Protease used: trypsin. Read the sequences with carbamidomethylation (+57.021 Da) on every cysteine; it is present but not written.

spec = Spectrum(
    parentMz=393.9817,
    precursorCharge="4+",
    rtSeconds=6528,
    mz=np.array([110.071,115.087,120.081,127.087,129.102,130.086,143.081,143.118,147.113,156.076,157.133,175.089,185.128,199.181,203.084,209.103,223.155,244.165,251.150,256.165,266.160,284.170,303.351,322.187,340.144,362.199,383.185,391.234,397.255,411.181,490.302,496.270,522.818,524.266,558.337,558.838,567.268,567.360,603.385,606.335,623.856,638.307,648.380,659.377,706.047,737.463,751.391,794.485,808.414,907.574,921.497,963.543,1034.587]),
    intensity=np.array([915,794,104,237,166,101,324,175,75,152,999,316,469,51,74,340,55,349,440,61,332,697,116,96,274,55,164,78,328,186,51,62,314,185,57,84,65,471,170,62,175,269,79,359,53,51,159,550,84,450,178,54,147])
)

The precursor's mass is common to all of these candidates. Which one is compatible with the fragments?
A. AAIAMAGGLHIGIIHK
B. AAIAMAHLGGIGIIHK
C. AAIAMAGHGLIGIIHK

B, i.e. AAIAMAHLGGIGIIHK.

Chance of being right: 0.99
Annotated peaks: Imm-H = 110.071; a2 = 115.087; y1-H2O = 129.102; y1-NH3 = 130.086; b2 = 143.081; y1 = 147.113; internal AI-CO = 157.133; internal AM-CO = 175.089; internal AI = 185.128; internal AM = 203.084; internal AH = 209.103; internal HL-CO = 223.155; internal HL = 251.150; b3 = 256.165; y2-H2O = 266.160; y2 = 284.170; internal AHL = 322.187; internal MAH = 340.144; y3 = 397.255; internal AMAH = 411.181; y10++ = 522.818; y11++ = 558.337; y5 = 567.360; y12++ = 623.856; y13++ = 659.377; y7 = 737.463; y8 = 794.485; y9 = 907.574